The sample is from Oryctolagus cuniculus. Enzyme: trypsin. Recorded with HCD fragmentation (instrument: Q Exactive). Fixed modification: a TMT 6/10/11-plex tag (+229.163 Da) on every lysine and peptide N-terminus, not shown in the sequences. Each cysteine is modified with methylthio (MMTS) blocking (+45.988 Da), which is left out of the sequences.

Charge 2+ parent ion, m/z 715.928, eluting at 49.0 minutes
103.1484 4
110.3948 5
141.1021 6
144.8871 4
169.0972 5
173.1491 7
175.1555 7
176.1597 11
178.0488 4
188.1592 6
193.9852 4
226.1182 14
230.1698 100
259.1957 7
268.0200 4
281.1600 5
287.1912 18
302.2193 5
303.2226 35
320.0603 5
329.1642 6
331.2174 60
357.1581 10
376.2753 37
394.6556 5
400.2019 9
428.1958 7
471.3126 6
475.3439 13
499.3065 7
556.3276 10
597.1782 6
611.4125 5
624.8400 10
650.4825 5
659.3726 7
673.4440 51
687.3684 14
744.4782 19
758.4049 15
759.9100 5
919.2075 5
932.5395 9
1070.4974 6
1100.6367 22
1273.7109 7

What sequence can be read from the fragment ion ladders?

The uncharged mass of the precursor at m/z 715.928 (2+) is 1429.841 Da.

Series: y; read from: C-terminus; start: water plus a proton (19.018):
y1 376.2753: +357.2575 = K(+229.16)
y2 475.3439: +99.0686 = V
y4 673.4440: +198.1001 = tentatively P + T, order unknown
y5 744.4782: +71.0342 = A
y7 932.5395: +188.0613 = tentatively G + M, or S + T, order unknown
y9 1100.6367: +168.0972 = tentatively A + P, order unknown
Subtract the last y ion from the whole peptide (MH+): 330.21 = T with the terminal +229.16

Starting from a proton (1.007), the b series reads from the N-terminus:
b1 331.2174: +330.2101 = T with the terminal +229.16
b3 499.3065: +168.0891 = tentatively A + P, order unknown
b4 556.3276: +57.0211 = G
b5 687.3684: +131.0408 = M
b6 758.4049: +71.0365 = A

These steps get as far as T{168.0891}GMA{198.1001}VK, leaving the gaps open.

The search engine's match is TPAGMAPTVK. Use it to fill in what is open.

Gap 168.0891 -> PA (168.090)
Gap 198.1001 -> PT (198.100)
Calculated mass 1429.837 Da; observed 1429.841 Da.

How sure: 0.99
What each peak is:
int. PA-CO	141.10
int. PA	169.10
int. PAG	226.12
tag ion	230.17
a1+	303.22
b1+	331.22
int. PAGM	357.16
y1+	376.28
int. PAGMA	428.20
a3+	471.31
y2+	475.34
b3+	499.31
b4+	556.33
a5+	659.37
y4+	673.44
b5+	687.37
y5+	744.48
b6+	758.40
y7+	932.54
y9+	1100.64